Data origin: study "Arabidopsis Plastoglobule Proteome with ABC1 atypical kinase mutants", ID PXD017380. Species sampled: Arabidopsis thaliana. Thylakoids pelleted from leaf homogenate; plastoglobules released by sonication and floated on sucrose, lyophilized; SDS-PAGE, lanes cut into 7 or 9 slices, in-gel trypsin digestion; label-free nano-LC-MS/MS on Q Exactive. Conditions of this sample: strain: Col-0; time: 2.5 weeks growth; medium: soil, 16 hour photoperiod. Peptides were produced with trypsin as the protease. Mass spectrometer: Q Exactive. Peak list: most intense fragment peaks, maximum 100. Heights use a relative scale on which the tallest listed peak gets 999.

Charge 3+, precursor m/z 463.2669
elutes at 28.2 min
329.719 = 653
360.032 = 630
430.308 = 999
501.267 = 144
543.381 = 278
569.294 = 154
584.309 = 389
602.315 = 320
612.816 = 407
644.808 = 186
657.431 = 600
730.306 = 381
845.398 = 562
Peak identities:
430.31 y(4)
543.38 y(5) +I
657.43 y(6) +N
501.27 b(5)
602.32 b(6) +T
845.40 b(8) +EN
584.31 b(6)-H2O
Proposed sequence: SKLDGTENIALVK
Posterior probability: 90%
Molecular formula: C60H106N16O21; Error: +5.1 ppm; Intensity explained: 58%; Neutral mass: 1386.779 Da; Stretches of unproven order: S1-G5, A10-K13